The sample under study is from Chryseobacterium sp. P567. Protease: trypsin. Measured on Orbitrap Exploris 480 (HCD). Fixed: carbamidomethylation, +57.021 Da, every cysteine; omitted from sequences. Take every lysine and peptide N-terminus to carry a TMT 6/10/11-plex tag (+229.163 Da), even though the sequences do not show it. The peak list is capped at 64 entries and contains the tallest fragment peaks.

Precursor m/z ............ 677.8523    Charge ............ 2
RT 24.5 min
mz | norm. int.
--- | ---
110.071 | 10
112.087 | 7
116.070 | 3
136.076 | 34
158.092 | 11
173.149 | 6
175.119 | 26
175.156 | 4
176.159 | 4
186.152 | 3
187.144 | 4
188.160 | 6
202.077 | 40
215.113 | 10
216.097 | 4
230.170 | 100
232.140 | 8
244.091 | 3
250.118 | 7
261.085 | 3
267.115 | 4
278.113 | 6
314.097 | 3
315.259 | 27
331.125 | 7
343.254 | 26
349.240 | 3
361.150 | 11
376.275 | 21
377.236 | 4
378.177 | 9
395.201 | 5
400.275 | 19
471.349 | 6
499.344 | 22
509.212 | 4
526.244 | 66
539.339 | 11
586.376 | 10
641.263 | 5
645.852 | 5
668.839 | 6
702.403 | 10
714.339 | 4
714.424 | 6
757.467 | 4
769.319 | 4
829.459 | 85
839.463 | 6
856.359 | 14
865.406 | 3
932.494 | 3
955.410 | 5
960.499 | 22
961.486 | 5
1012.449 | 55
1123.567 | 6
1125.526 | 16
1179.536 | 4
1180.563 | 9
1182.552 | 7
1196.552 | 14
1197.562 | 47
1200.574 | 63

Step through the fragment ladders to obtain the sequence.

Taking the precursor at m/z 677.8523 with its charge of 2+, we get a neutral mass of 1353.690 Da.

y series, C-terminal end first, starting from the mass of water plus a proton (19.018):
y1 175.119: +156.101 = R
y2 232.140: +57.021 = G
y3 395.201: +163.061 = Y
y4 526.244: +131.043 = M
y5 641.263: +115.019 = D
y7 856.359: +215.096 = perhaps N + T, or Q + S (order unknown)
y? 1012.449: +156.090 = perhaps R, or G + V (order unknown)
How far from the last y ion to MH+? 342.25 = L/I with the terminal +229.16

b ions read from the N-terminal end; the starting point is a proton (1.007):
b1 343.254: +342.247 = L/I with the terminal +229.16
b2 400.275: +57.021 = G
b3 499.344: +99.069 = V
b4 586.376: +87.032 = S
b6 829.459: +243.083 = perhaps D + Q, or E + N, or G + W (order unknown)
b7 960.499: +131.040 = M
b8 1123.567: +163.068 = Y
Subtract the last b ion from the whole peptide (MH+, less water): 213.12 = perhaps G + R, or N + V (order unknown)

Joining the ladders at b 586.376 and y 641.263: 128.07 = Q

The assignment is IGVSQDMYGR, and calculation gives its mass as 1353.691 Da. The ladders do not distinguish L from I.

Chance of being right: 99%
Interpreted peaks: 112.087 imm R-17; 136.076 imm Y; 158.092 y1-17; 175.119 y1; 215.113 y2-17; 216.097 internal SQ; 230.170 tag ion; 232.140 y2; 244.091 internal QD; 315.259 a1; 331.125 internal SQD; 343.254 b1; 378.177 y3-17; 395.201 y3; 400.275 b2; 471.349 a3; 499.344 b3; 509.212 y4-17; 526.244 y4; 586.376 b4; 641.263 y5; 668.839 parent-18(2+); 829.459 b6; 856.359 y7; 960.499 b7; 1012.449 y9; 1123.567 b8